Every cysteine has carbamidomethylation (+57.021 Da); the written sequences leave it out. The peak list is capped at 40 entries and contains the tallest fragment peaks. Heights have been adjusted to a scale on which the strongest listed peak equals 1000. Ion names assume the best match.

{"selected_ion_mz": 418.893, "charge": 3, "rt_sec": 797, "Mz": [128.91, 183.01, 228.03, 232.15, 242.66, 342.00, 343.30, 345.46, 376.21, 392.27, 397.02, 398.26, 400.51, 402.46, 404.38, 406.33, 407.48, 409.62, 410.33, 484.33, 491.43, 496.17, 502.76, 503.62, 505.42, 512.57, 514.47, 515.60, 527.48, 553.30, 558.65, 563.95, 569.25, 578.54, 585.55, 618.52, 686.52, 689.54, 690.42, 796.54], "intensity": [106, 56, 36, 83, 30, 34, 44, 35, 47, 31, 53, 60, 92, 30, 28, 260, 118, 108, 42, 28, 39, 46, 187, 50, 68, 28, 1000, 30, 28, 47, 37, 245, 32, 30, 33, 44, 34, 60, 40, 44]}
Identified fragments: 232.15 is y2, 484.33 is y4, 400.51 is y7(2+), 514.47 is y9(2+), 563.95 is y10(2+), 228.03 is b2, 569.25 is b5
Peptide: KVPMITTHDGR - 99%
PTMs: none | Chemical formula: C53H91N17O16S | Theoretical neutral mass: 1253.6550 Da | Explained intensity: 44% | Backbone bonds with an ion: 6 of 10 | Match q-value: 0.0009 | Observed mass: 1253.657 Da

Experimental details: Recorded for this sample: organism: Thraustochytrium sp; strain: ATCC 26185; material: cells; treatment: NaCl 0 g/L. Digestion enzyme: trypsin. For these spectra the fragmentation method was CID. Expect fragment mass errors of up to 0.5 m/z.